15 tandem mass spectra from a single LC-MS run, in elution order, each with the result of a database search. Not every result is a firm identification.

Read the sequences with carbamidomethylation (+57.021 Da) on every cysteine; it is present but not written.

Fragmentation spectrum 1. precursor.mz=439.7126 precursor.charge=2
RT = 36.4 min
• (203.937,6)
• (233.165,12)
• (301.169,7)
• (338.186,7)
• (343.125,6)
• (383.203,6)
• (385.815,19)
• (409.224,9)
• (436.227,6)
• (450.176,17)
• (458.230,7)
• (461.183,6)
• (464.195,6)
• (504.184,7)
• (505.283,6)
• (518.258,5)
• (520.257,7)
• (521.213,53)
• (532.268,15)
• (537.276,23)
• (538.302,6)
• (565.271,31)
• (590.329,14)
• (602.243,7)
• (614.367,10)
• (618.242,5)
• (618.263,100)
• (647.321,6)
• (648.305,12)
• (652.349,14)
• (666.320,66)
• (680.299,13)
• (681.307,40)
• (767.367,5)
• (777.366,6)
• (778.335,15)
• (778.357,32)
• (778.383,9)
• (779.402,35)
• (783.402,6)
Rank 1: FIPACDR
Confidence in the match: low, 60%
Runners-up: none in contention
Fragment ions: 233.165 is a2, 450.176 is y3, 504.184 is y4-NH3, 521.213 is y4, 618.263 is y5

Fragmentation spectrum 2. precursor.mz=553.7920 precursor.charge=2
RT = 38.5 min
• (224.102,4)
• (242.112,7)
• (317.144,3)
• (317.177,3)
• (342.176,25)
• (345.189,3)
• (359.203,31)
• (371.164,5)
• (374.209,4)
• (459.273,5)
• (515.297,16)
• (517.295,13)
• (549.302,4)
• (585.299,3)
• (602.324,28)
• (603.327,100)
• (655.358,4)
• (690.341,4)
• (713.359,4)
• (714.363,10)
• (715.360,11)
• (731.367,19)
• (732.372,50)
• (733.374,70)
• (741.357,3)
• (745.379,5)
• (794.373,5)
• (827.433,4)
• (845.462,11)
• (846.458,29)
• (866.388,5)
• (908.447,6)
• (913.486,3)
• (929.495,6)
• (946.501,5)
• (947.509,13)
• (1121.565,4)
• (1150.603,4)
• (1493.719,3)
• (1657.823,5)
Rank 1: no peptide assigned

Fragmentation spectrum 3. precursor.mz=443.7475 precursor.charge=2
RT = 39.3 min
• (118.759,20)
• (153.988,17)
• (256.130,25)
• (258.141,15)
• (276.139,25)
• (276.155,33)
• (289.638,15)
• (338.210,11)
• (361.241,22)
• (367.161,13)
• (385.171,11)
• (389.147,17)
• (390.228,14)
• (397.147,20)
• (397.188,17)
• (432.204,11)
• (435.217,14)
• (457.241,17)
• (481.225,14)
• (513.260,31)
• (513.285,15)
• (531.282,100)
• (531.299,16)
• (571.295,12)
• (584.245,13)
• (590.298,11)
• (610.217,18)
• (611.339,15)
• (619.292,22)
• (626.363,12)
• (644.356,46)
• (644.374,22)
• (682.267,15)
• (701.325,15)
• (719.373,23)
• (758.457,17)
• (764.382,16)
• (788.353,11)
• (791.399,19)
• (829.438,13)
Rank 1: unassigned

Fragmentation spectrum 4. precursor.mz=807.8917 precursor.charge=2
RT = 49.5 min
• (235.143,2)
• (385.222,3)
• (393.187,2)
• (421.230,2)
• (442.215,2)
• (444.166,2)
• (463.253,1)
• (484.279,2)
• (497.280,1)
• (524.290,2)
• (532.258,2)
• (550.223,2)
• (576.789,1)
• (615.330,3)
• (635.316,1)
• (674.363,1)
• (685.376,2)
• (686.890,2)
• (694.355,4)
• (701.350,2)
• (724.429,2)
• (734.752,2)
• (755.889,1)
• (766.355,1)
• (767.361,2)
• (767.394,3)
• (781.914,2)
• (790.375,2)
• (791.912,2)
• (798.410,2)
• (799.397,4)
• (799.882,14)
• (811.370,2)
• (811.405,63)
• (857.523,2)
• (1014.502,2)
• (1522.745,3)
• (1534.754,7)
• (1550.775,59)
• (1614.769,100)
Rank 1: RLDVMQNSM[Oxidation]SVYR
Confidence in the match: low, 45%
Runners-up: RLDVM[Oxidation]QNSMSVYR, very low, 5%
Same sequence; the site is what is uncertain.
Fragment ions under the best match: 385.222 is b3, 484.279 is b4, 524.290 is y4, 615.330 is b5, 694.355 is y6-CH4SO, 1614.769 is prec

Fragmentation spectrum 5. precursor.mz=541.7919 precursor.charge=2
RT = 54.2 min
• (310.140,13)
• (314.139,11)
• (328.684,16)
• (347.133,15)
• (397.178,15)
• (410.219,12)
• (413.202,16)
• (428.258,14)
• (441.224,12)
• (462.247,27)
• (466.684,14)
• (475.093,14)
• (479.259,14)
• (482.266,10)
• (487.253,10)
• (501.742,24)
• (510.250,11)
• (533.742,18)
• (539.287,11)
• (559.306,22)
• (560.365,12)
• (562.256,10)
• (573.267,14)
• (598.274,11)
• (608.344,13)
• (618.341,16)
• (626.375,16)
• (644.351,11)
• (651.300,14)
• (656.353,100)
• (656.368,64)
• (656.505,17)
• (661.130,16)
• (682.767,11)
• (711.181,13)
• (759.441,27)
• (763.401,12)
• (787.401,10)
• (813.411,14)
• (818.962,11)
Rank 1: DPTIPPDSIK
Confidence in the match: medium, 65%
Runners-up: none in contention
Fragment ions: 314.139 is b3, 328.684 is y6(2+), 462.247 is y4, 559.306 is y5, 656.368 is y6

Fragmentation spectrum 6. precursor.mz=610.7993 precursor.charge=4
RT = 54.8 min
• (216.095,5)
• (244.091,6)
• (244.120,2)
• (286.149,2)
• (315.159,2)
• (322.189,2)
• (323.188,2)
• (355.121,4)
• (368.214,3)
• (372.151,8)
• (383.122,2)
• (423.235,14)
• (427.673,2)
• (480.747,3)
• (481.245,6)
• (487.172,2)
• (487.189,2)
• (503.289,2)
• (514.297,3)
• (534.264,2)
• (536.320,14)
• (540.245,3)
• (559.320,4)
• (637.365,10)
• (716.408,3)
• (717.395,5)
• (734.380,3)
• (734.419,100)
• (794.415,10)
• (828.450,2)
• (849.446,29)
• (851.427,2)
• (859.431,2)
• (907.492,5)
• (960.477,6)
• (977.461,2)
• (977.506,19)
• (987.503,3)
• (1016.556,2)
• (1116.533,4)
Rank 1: unknown

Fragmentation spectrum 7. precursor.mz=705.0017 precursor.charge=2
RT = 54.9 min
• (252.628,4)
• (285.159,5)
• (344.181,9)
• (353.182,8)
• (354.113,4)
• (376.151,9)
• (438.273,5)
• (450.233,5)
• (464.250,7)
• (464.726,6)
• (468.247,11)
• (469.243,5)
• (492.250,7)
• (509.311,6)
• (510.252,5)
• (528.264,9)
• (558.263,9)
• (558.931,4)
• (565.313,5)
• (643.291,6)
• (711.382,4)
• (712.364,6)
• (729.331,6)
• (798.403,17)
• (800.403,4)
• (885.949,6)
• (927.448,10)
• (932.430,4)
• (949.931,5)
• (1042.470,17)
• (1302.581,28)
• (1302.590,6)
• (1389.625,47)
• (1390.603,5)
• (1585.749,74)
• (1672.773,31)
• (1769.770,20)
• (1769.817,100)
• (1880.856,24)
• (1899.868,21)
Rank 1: none found

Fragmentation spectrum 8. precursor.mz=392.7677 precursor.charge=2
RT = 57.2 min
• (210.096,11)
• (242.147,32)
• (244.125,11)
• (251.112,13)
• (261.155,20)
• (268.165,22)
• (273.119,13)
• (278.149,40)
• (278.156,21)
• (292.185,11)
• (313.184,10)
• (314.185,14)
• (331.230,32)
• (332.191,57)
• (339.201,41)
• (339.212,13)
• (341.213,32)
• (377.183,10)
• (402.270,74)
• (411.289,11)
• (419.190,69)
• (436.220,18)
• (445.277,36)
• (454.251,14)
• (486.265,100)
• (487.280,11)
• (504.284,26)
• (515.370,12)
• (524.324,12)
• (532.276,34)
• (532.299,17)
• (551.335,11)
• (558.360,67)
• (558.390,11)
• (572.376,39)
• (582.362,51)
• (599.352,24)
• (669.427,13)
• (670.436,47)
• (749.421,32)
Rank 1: LLLIANK
Confidence in the match: medium, 80%
Runners-up: none in contention
Fragment ions: 244.125 is y2-NH3, 261.155 is y2, 332.191 is y3, 445.277 is y4, 558.360 is y5

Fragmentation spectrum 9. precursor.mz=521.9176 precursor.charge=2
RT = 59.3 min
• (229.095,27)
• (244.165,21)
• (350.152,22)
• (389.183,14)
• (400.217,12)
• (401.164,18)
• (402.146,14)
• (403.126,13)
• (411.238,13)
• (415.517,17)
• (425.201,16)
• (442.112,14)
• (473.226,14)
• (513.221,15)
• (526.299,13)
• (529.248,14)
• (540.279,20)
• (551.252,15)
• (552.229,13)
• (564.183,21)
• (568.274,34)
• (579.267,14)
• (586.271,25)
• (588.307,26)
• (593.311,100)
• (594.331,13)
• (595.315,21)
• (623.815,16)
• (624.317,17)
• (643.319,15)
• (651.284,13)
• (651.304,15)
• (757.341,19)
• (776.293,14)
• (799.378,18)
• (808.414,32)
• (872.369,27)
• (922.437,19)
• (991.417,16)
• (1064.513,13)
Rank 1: no reliable match

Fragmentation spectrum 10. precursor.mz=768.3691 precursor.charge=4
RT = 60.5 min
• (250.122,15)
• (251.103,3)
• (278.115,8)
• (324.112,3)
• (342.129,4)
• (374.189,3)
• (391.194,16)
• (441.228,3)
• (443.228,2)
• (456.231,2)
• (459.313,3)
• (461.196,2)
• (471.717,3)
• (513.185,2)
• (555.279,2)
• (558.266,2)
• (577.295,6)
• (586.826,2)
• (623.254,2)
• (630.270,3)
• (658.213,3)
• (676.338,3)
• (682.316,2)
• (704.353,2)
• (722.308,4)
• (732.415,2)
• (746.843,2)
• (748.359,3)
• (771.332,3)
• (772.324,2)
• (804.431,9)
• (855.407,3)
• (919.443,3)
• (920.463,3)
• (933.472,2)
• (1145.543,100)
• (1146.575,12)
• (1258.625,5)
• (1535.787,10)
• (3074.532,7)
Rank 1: unidentified

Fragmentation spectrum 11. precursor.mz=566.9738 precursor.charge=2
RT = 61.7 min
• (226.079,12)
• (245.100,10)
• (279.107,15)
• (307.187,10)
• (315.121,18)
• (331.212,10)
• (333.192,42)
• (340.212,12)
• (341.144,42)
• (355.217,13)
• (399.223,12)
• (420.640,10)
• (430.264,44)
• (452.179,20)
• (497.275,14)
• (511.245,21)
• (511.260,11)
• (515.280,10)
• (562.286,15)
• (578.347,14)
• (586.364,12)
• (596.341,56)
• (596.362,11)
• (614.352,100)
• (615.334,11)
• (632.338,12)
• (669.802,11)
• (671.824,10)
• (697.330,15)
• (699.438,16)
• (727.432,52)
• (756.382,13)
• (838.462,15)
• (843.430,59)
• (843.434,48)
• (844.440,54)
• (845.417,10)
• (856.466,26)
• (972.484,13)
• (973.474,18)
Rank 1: unknown

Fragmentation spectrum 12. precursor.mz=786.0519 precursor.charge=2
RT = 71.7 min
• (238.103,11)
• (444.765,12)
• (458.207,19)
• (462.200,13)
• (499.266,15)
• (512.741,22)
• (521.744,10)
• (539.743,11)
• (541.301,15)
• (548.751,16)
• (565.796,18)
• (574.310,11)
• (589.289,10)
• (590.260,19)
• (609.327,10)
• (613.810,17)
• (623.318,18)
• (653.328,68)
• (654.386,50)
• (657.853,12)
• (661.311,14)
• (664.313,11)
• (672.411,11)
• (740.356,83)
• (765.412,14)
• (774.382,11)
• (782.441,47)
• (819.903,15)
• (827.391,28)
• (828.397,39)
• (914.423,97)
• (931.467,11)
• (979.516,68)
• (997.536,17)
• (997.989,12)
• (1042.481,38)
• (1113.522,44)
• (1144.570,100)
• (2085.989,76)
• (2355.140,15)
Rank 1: unknown

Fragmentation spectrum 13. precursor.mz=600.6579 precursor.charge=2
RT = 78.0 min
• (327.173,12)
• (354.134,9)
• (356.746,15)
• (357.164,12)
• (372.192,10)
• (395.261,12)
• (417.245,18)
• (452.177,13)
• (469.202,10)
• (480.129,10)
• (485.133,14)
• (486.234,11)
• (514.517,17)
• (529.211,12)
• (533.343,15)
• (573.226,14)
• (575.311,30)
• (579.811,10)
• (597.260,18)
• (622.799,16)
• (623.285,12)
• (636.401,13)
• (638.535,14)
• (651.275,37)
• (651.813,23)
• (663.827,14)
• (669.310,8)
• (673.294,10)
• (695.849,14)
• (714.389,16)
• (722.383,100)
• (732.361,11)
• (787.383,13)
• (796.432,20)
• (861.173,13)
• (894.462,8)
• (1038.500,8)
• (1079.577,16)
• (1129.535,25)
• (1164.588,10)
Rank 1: none found

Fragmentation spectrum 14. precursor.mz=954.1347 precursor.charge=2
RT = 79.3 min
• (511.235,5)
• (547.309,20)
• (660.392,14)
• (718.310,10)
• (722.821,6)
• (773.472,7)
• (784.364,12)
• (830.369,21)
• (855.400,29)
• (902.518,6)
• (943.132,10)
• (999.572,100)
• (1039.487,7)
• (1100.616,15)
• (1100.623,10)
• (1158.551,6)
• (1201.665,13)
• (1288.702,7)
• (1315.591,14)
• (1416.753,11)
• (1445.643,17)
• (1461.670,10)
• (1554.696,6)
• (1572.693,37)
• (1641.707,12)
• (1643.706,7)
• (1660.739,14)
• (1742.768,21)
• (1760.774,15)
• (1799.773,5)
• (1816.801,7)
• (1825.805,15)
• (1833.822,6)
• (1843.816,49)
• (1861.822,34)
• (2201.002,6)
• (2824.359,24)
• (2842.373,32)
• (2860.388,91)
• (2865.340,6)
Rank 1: no peptide assigned

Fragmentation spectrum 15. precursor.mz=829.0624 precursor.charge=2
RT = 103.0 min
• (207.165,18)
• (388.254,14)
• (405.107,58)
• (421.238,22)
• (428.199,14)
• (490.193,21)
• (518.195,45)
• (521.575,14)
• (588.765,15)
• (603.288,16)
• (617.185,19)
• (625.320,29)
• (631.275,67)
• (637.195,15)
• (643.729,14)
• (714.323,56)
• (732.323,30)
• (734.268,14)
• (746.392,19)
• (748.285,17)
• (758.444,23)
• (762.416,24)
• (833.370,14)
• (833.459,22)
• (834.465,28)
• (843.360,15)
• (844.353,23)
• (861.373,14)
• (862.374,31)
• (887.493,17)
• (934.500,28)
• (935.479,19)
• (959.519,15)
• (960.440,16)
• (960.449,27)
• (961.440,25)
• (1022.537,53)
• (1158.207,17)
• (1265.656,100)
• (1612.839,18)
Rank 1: unknown

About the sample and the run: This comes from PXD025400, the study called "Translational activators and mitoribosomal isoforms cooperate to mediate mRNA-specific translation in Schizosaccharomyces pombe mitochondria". Species sampled: Schizosaccharomyces pombe 927. Digestion of the proteins employed trypsin. The data come from timsTOF Pro.